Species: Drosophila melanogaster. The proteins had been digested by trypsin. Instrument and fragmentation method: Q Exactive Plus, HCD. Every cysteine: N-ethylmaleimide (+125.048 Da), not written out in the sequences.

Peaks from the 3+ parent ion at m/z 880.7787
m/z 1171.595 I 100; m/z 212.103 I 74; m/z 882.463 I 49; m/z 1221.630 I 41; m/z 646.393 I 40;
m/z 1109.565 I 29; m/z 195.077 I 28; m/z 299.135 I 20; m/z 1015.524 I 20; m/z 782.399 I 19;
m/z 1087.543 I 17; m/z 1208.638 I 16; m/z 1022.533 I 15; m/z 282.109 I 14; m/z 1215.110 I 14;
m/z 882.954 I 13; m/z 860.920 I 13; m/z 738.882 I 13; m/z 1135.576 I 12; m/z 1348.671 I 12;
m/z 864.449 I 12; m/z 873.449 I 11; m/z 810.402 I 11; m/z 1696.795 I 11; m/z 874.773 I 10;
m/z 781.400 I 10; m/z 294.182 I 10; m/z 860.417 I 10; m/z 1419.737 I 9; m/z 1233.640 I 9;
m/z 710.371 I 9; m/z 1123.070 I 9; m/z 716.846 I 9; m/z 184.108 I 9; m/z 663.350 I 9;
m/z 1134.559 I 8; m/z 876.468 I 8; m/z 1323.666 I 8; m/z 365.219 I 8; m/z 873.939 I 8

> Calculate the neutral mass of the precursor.
The calculation (m/z − 1.00728) × 3 returns 2639.314 Da.

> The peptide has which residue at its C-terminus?
K, that is, lysine.

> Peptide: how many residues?
25 residues long.

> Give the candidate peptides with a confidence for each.
NPSPAGSPQRDPLDVSFNDPIAAFK
Probability correct: 0.99

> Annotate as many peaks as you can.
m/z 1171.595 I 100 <y22^2>; m/z 212.103 I 74 <b2>; m/z 882.463 I 49 <unknown>; m/z 1221.630 I 41 <unknown>; m/z 646.393 I 40 <y6>;
m/z 1109.565 I 29 <y10>; m/z 195.077 I 28 <b2-NH3>; m/z 299.135 I 20 <b3>; m/z 1015.524 I 20 <y18^2>; m/z 782.399 I 19 <unknown>;
m/z 1087.543 I 17 <y20^2>; m/z 1208.638 I 16 <y11>; m/z 1022.533 I 15 <y9>; m/z 282.109 I 14 <b3-NH3>; m/z 1215.110 I 14 <y23^2>;
m/z 882.954 I 13 <unknown>; m/z 860.920 I 13 <unknown>; m/z 738.882 I 13 <unknown>; m/z 1135.576 I 12 <unknown>; m/z 1348.671 I 12 <unknown>;
m/z 864.449 I 12 <unknown>; m/z 873.449 I 11 <unknown>; m/z 810.402 I 11 <unknown>; m/z 1696.795 I 11 <unknown>; m/z 874.773 I 10 <precursor-H2O^3>;
m/z 781.400 I 10 <y22^3>; m/z 294.182 I 10 <y2>; m/z 860.417 I 10 <unknown>; m/z 1419.737 I 9 <unknown>; m/z 1233.640 I 9 <unknown>;
m/z 710.371 I 9 <unknown>; m/z 1123.070 I 9 <y21^2>; m/z 716.846 I 9 <b14^2>; m/z 184.108 I 9 <a2>; m/z 663.350 I 9 <unknown>;
m/z 1134.559 I 8 <unknown>; m/z 876.468 I 8 <unknown>; m/z 1323.666 I 8 <y12>; m/z 365.219 I 8 <y3>; m/z 873.939 I 8 <unknown>